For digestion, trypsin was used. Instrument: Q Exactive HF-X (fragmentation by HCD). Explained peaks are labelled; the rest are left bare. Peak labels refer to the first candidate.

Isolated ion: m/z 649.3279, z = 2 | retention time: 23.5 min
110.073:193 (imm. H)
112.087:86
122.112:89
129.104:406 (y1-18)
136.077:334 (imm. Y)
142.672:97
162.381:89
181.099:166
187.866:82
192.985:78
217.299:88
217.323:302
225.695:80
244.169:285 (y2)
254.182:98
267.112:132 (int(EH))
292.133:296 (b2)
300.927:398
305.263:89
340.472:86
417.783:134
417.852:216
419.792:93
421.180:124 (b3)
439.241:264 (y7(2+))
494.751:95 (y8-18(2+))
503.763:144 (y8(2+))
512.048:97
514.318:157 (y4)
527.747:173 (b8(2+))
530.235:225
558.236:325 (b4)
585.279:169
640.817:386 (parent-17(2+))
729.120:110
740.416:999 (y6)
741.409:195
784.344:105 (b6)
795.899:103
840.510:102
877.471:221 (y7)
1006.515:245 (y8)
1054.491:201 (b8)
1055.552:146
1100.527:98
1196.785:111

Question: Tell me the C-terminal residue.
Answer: Lysine, symbol K.

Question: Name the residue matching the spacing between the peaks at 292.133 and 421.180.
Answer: Observed difference: 129.047. Matching residue: glutamate (E). Residue mass: 129.043.

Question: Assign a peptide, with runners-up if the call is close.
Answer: YQEHPERNPK
Conf.: 99%
Could also be: -

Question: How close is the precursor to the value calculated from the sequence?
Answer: Since the calculated m/z is 649.3178, the error works out to +15.5 ppm.

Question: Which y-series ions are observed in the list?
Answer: y2, y4, y6, y7 and y8.

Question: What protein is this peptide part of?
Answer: DNA-directed RNA polymerase subunit epsilon (rpoY, A0AB35G1S2, Leuconostoc gelidum), residues 7 to 16 (not unique: other genes encoding it, 1).

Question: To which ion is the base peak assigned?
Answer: m/z 740.416 = y6; the last 6 residues (PERNPK), charge 1+.